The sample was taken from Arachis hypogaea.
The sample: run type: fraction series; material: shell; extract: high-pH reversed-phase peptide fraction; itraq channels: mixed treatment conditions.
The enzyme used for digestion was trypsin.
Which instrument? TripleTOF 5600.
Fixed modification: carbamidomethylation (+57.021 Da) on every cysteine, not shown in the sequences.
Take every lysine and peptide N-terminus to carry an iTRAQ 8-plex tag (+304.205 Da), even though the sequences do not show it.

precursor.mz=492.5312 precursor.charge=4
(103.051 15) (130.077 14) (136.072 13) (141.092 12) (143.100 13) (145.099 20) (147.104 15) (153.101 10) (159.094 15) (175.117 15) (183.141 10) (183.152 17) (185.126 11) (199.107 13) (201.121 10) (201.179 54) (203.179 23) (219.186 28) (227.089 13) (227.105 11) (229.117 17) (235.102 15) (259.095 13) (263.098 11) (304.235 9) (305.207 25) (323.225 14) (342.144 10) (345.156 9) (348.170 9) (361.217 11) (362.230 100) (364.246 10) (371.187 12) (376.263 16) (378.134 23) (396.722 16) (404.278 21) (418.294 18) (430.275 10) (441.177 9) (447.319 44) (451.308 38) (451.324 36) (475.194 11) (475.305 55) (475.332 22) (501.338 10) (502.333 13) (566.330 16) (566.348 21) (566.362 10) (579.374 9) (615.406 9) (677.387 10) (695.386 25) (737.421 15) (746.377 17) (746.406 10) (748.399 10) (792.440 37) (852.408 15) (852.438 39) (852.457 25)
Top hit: GLFDDLPLPEDK (prob. 99%)
Error: +4.3 ppm; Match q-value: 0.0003; Stretches of unproven order: L2-D4, L6-L8
Fragment ions: b1+ = 362.230; y4++ = 396.722; a2+ = 447.319; y1+ = 451.324; y2+ = 566.348; y3-H2O+ = 677.387; y3+ = 695.386; b4+ = 737.421; y4+ = 792.440; b5+ = 852.438